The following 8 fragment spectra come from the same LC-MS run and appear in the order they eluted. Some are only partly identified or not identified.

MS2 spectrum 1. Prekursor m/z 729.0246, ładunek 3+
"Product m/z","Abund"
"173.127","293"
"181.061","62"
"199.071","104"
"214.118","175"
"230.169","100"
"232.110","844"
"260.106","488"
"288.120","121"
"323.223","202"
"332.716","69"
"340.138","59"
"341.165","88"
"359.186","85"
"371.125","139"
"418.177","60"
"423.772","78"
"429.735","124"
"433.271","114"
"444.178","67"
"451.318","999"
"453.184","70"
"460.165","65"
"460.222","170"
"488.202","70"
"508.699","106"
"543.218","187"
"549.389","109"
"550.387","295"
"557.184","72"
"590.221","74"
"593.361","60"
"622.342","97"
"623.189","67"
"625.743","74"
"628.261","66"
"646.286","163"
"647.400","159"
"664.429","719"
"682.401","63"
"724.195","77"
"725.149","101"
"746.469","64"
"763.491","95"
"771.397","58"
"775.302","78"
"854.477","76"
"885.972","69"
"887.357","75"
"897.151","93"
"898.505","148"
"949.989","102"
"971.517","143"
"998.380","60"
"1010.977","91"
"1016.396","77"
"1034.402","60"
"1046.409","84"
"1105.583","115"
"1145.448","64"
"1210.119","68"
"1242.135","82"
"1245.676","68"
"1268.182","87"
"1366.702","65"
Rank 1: C[Carbamidomethyl]VVTGEDGSESEATVNVK[TMTpro] (0.90)
Modifications: carbamidomethylation on C1 and a TMTpro tag on K18 | Bonds covered: 8 of 17 | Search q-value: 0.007 | Protein's organism: Homo sapiens
Marked peaks: 214.118 internal VN, 232.110 a2, 260.106 b2, 288.120 internal TGE, 332.716 y3++, 341.165 b3-H2O, 423.772 y5-H2O++, 451.318 y1, 460.222 b4, 550.387 y2, 646.286 b6, 647.400 y3-NH3, 664.429 y3, 746.469 y4-NH3, 763.491 y4, 887.357 b9-H2O, 1016.396 b10-H2O, 1034.402 b10

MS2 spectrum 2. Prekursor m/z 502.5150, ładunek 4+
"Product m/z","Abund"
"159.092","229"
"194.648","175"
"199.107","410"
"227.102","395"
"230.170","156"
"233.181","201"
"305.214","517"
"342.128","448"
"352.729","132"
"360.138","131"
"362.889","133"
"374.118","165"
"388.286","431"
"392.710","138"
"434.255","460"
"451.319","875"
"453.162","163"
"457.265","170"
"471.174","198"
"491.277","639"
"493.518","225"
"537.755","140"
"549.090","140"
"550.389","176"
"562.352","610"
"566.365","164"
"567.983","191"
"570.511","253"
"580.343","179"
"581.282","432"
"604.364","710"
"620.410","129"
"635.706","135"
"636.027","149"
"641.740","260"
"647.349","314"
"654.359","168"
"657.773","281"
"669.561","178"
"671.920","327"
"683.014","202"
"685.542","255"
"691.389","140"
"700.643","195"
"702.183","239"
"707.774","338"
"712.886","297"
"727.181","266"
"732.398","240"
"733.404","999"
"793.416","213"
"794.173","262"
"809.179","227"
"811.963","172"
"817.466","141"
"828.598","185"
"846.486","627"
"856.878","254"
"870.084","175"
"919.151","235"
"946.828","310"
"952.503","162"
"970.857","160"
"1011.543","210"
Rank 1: [TMTpro]-EGLELPEDEEE[Dehydrated]K[TMTpro] (0.65); else [TMTpro]-EGLELPEDEE[Dehydrated]EK[TMTpro] (0.05); else [TMTpro]-EGLELPED[Dehydrated]EEEK[TMTpro] (0.05)
Marked peaks (best match): 305.214 intact tag, 342.128 internal PED, 374.118 internal EDE, 434.255 b1, 451.319 y1, 471.174 internal PEDE, 491.277 b2, 562.352 y2, 581.282 y7++, 604.364 b3, 691.389 y3, 733.404 b4, 846.486 b5

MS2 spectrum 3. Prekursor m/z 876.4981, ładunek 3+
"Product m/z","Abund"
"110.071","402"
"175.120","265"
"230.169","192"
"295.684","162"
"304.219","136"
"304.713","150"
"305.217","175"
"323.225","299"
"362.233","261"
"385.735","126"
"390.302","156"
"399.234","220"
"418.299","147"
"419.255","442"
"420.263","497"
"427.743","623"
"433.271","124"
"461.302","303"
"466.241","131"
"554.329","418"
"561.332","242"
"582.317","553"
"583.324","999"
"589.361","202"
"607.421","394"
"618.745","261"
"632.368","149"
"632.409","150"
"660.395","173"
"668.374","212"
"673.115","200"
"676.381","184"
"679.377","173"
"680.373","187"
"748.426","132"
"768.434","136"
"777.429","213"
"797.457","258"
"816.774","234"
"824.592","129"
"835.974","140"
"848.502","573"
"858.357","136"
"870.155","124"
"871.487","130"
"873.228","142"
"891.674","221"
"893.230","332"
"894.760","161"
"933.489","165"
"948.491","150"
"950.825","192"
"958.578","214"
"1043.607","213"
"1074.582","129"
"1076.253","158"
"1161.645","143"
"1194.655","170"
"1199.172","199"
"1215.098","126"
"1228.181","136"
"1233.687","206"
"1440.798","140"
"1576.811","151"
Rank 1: [TMTpro]-GVAGAHGLLC[Carbamidomethyl]LLSDHVDK[TMTpro]R selected as M+1 (0.99)
Modifications: a TMTpro tag on the N-terminus, carbamidomethylation on C10 and a TMTpro tag on K18 | Bonds covered: 10 of 18 | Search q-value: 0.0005 | Protein's organism: Homo sapiens
Marked peaks: 110.071 imm(H), 175.120 y1, 304.219 y2++, 362.233 b1, 399.234 b6++, 427.743 b7++, 461.302 b2, 589.361 b4, 607.421 y2, 660.395 b5, 668.374 b11-H2O++, 768.434 b13-H2O++, 777.429 b13++, 797.457 b6, 870.155 precursor-H2O+++, 958.578 y5, 1074.582 y17-H2O++

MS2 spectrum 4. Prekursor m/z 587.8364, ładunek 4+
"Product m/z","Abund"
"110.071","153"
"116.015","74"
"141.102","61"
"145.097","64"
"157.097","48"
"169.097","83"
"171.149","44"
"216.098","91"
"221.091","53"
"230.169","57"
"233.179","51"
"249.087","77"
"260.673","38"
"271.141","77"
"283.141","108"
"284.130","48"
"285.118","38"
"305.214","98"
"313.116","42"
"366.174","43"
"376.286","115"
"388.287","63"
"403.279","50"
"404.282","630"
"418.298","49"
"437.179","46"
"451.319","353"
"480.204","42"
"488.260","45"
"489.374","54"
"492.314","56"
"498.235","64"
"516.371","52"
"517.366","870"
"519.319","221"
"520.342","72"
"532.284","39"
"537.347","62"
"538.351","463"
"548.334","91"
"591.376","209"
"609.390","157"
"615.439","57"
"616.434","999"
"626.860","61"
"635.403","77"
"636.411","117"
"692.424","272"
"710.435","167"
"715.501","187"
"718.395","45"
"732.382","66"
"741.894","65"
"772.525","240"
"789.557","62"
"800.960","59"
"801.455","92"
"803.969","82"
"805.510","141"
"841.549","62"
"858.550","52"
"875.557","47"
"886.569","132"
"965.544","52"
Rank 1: no confident match

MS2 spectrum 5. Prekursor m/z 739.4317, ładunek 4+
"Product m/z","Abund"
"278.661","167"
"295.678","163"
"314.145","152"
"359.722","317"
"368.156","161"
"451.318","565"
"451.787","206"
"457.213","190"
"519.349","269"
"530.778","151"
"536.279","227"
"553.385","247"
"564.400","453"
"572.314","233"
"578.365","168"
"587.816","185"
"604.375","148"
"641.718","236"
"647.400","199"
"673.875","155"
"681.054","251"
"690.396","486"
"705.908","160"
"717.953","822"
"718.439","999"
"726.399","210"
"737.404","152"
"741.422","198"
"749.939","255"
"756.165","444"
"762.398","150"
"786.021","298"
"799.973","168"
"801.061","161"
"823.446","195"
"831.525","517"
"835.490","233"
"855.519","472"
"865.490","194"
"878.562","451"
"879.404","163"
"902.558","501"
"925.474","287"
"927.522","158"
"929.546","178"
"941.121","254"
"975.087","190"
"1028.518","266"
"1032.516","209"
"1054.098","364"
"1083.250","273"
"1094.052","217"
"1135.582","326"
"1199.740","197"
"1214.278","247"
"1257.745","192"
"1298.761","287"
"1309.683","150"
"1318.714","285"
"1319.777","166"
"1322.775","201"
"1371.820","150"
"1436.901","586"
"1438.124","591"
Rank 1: [TMTpro]-TLQAIAAQNAAVQAVNAHSNILK[TMTpro] (0.90)
Modifications: a TMTpro tag on the N-terminus and a TMTpro tag on K23 | Bonds covered: 10 of 22 | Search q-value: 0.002 | Protein's organism: Homo sapiens | Termini: one end was not made by the enzyme
Marked peaks: 314.145 internal AQN, 451.318 y1, 519.349 b2, 564.400 y2, 647.400 b3, 718.439 b4, 741.422 y11-NH3++, 749.939 y11++, 831.525 b5, 878.562 y5, 902.558 b6, 927.522 y15++, 1054.098 y18-NH3++

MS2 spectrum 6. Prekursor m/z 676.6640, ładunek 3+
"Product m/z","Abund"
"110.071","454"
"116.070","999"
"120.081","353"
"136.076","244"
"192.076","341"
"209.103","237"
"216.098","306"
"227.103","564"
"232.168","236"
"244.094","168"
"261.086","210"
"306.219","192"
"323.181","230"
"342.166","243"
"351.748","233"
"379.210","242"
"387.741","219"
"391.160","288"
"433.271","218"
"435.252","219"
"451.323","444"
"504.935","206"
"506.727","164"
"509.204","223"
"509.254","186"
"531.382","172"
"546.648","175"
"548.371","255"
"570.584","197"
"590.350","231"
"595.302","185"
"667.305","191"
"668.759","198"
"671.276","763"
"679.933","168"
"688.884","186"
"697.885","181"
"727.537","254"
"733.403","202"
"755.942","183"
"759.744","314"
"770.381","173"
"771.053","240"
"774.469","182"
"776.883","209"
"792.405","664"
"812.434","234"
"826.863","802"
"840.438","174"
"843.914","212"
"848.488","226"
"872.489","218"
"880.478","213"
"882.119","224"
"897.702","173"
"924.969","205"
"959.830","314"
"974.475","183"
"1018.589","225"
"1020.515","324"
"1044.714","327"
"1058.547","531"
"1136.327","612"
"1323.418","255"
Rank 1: [TMTpro]-QETEVELYNEFPEP (0.60)
Marked peaks: 116.070 y1, 120.081 imm(F), 136.076 imm(Y), 227.103 y2-H2O, 342.166 y3, 433.271 b1, 792.405 b4, 1020.515 b6

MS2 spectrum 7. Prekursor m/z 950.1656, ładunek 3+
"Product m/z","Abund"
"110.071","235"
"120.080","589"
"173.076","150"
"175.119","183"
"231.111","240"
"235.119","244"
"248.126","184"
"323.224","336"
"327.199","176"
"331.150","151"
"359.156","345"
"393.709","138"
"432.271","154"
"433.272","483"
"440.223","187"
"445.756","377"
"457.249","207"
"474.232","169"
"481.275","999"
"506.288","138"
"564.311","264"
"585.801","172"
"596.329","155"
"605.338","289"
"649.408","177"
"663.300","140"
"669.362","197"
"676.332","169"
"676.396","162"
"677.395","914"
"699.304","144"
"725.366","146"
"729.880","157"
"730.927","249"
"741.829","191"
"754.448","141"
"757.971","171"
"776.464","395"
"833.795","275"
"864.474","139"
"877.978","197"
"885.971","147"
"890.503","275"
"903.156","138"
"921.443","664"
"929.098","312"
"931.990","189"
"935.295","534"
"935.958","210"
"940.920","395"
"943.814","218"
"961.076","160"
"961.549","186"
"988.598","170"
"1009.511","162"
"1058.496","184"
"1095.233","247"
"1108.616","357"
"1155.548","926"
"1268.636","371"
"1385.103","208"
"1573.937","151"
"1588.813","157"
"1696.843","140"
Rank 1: [TMTpro]-QMLVNAFTEQILPHFSTEGPQR selected as M+1 (0.99)
Modifications: a TMTpro tag on the N-terminus | Bonds covered: 13 of 21 | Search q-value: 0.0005 | Protein's organism: Homo sapiens
Marked peaks: 110.071 imm(H), 120.080 imm(F), 175.119 y1, 235.119 internal PH, 327.199 internal LVN, 359.156 internal TEQ, 433.272 b1, 440.223 y4-NH3, 457.249 y4, 564.311 b2, 649.408 a3, 677.395 b3, 699.304 internal PHFSTE, 776.464 b4, 890.503 b5, 921.443 y8, 943.814 precursor-H2O+++, 961.549 b6, 1058.496 y9, 1108.616 b7, 1155.548 y10, 1268.636 y11

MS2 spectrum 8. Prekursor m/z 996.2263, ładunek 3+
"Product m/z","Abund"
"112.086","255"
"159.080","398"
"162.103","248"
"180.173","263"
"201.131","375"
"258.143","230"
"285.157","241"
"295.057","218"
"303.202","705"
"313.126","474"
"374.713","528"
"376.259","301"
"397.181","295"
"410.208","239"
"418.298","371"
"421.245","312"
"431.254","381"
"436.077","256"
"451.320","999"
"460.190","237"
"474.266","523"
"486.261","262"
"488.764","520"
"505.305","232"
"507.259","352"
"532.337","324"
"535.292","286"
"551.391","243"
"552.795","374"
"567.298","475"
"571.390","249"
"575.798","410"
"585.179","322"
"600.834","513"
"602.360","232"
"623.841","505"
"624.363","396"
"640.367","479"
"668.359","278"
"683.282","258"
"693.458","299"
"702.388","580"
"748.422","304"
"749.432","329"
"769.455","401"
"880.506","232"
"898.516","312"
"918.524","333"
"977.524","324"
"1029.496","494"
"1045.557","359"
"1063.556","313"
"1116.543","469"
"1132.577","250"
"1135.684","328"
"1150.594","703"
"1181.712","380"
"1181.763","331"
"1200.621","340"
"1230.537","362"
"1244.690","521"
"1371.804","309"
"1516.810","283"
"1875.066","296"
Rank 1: [TMTpro]-ALGSDLDSSLASLVGNLGISGTTTK[TMTpro] selected as M+1 (0.90)
Modifications: a TMTpro tag on the N-terminus and a TMTpro tag on K25 | Bonds covered: 6 of 24 | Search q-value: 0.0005 | Protein's organism: Homo sapiens
Marked peaks: 451.320 y1, 748.422 b5, 749.432 b5 isotope, 880.506 y6-H2O, 898.516 y6, 918.524 y16++, 1045.557 b8-H2O, 1063.556 b8, 1132.577 b9-H2O, 1150.594 b9, 1181.712 y9, 1516.810 b13-H2O

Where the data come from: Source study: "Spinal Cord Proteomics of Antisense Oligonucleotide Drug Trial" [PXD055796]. Species sampled: Homo sapiens. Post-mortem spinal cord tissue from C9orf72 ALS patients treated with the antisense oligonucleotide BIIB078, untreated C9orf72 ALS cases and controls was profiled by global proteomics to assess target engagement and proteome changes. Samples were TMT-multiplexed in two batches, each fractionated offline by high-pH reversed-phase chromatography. The proteins were cleaved with trypsin. The peptide ions were fragmented by HCD; the mass spectrometer was Orbitrap Astral.